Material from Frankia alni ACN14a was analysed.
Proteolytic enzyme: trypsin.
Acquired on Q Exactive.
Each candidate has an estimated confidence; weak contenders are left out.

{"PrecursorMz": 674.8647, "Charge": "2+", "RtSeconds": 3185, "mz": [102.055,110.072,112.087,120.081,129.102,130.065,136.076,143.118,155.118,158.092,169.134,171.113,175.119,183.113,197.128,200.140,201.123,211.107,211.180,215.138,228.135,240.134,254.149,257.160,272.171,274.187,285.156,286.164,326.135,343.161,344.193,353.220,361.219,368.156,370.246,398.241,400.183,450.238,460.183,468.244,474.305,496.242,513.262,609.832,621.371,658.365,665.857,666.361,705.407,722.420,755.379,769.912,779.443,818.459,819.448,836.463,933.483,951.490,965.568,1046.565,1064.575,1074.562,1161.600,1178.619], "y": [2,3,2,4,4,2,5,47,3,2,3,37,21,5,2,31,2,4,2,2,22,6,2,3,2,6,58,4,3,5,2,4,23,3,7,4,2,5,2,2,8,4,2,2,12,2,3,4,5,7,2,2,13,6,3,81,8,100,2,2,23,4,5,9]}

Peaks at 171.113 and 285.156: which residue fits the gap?
Difference 114.043, in line with asparagine (N) (residue mass 114.043).

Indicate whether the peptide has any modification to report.
No, none.

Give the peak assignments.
{"Imm-R-NH3": 112.087, "Imm-F": 120.081, "a2": 143.118, "y1-NH3": 158.092, "b2": 171.113, "y1": 175.119, "internal IS-H2O": 183.113, "internal LN-CO": 200.140, "internal IS": 201.123, "internal LN": 228.135, "a3": 257.160, "y2": 274.187, "b3": 285.156, "internal NLD": 343.161, "y3-NH3": 344.193, "y3": 361.219, "a4": 370.246, "b4": 398.241, "internal NLDG": 400.183, "y4": 474.305, "b5-NH3": 496.242, "y5": 621.371, "prec-H2O²⁺": 665.857, "prec-H2O²⁺+i": 666.361, "y6": 722.420, "y7": 779.443, "y8-H2O": 818.459, "y8": 836.463, "y9-H2O": 933.483, "y9": 951.490, "y10-H2O": 1046.565, "y10": 1064.575, "y11-NH3": 1161.600, "y11": 1178.619}

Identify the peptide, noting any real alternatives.
GLNLDGGTFISVR
Chance of being right: 0.99

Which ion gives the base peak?
m/z 951.490 represents y9, namely the last 9 residues (DGGTFISVR), charge 1+.